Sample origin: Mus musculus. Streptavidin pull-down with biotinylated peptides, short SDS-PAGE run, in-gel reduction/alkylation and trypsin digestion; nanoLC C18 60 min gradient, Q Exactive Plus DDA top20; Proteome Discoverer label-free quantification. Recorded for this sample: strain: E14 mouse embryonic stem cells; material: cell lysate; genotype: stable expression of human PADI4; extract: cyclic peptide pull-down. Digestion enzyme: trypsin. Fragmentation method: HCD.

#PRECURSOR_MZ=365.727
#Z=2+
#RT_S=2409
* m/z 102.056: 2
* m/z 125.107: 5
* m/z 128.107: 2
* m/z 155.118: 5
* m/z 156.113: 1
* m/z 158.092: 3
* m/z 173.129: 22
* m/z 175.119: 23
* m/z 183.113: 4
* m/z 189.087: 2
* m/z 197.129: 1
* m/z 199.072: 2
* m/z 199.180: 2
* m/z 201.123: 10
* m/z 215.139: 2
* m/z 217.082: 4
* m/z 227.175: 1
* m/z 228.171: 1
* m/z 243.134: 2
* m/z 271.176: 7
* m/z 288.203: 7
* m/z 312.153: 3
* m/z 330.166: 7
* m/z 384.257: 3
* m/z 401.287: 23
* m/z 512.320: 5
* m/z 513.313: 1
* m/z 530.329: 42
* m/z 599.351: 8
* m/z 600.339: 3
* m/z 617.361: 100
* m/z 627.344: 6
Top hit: LSALQAK, probability 0.90
Modified residues: none
Chemical formula: C32H59N9O10
Bond coverage: 3 of 6
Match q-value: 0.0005
Fragment assignments: 530.329 is y5; 617.361 is y6; 201.123 is b2; 513.313 is b5; 599.351 is y6-H2O; 600.339 is y6-NH3; 183.113 is b2-H2O; 173.129 is a2